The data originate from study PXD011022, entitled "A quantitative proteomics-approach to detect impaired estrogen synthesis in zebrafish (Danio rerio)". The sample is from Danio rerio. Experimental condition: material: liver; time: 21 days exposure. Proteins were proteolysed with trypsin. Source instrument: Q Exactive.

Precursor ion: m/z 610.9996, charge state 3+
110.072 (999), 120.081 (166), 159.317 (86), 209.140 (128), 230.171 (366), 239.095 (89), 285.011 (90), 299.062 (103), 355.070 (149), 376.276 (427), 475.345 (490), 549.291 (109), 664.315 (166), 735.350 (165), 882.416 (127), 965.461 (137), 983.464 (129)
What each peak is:
| m/z | ion |
|---|---|
| 110.072 | imm. H |
| 120.081 | imm. F |
| 230.171 | cleaved tag |
| 376.276 | y1 |
| 475.345 | y2 |
| 549.291 | b3 |
| 664.315 | b4 |
| 735.350 | b5 |
| 882.416 | b6 |
| 965.461 | b7-18 |
| 983.464 | b7 |
Sequence: [+229.1629]-FGDDAFTHVHVK[+229.1629]
Posterior probability: 99%
Competing matches: none
PTMs: a TMT 6/10/11-plex tag on the N-terminus and a TMT 6/10/11-plex tag on K12
Calculated mass: 1829.9830 Da
Share of listed intensity explained: 84%
Cleavages seen: 7 of 11
Protein match: Galectin (lgals2b, Q7SXJ0)
Species: Danio rerio
Observed mass: 1829.977 Da